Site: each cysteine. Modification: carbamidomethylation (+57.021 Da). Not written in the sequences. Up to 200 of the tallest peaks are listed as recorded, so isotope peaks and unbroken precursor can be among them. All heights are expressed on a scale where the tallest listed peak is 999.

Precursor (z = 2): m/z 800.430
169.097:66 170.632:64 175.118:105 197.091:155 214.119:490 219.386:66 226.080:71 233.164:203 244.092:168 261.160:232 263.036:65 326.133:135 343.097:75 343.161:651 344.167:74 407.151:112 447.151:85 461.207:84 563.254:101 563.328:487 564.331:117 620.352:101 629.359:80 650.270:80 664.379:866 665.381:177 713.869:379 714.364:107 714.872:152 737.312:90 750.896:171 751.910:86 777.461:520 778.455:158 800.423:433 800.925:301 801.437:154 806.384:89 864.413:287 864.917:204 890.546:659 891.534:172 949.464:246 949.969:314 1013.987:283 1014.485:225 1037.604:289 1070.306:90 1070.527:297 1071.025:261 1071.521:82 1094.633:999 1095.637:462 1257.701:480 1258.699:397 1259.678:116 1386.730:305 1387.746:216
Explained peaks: 197.091 is b2-17, 214.119 is b2, 226.080 is int NE-18, 233.164 is int FL-28, 244.092 is int NE, 261.160 is int FL, 326.133 is b3-17, 343.161 is b3, 344.167 is b3 13C, 563.328 is y4, 564.331 is y4 13C, 620.352 is y10-18^2, 629.359 is y10^2, 664.379 is y5, 665.381 is y5 13C, 750.896 is y12^2, 777.461 is y6, 890.546 is y7, 1037.604 is y8, 1094.633 is y9, 1095.637 is y9 13C, 1257.701 is y10, 1258.699 is y10 13C, 1386.730 is y11
Match: VNEYGFLITPYRK
Certainty: high
Theoretical neutral mass: 1598.8457 Da
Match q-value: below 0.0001
Protein match: DNA-directed RNA polymerase subunit beta (rpoB, O67762)
Residues: 663-675
Protein's organism: Aquifex aeolicus
Observed mass: 1598.845 Da
Stretches of unproven order: P10-K13

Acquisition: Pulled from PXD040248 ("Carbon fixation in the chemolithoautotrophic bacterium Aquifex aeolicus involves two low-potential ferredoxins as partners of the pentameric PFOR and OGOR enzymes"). The material is from Aquifex aeolicus. For digestion, trypsin was used. Instrument used: Q Exactive. Fragmentation used: HCD.